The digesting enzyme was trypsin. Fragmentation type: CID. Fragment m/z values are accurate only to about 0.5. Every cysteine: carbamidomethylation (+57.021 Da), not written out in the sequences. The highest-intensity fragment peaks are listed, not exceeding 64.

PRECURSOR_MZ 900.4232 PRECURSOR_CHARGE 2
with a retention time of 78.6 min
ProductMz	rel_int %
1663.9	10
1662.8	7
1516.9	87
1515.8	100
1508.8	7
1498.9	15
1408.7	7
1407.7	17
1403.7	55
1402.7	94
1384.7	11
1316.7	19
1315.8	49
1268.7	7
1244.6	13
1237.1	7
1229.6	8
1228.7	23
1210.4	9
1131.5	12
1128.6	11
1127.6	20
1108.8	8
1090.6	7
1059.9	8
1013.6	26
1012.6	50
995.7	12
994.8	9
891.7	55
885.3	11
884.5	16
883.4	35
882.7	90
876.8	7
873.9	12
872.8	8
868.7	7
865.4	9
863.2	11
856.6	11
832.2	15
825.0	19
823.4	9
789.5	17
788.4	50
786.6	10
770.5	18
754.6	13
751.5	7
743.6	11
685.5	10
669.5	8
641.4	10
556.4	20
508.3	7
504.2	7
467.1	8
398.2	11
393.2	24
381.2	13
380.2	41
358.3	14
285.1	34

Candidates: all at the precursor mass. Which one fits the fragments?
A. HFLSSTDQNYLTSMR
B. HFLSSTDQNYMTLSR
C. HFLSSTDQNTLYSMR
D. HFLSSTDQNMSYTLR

Candidate C: HFLSSTDQNTLYSMR.

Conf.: 99%
Labelled peaks: 393.2 (y(3) +SMR); 556.4 (y(4) +Y); 669.5 (y(5) +L); 770.5 (y(6) +T); 1012.6 (y(8) +QN); 1127.6 (y(9) +D); 1228.7 (y(10) +T); 1315.8 (y(11) +S); 1402.7 (y(12) +S); 1515.8 (y(13) +L); 1662.8 (y(14) +F); 832.2 (y(14)++); 285.1 (b(2) +HF); 398.2 (b(3) +L); 788.4 (b(7)); 1131.5 (b(10) +QNT); 1244.6 (b(11) +L); 1407.7 (b(12) +Y); 1384.7 (y(12)-H2O); 380.2 (b(3)-H2O); 891.7 (p-H2O++); 381.2 (b(3)-H2O isotope); 789.5 (b(7) isotope); 1128.6 (y(9) isotope); 1229.6 (y(10) isotope); 1316.7 (y(11) isotope); 1403.7 (y(12) isotope); 1408.7 (b(12) isotope); 1516.9 (y(13) isotope)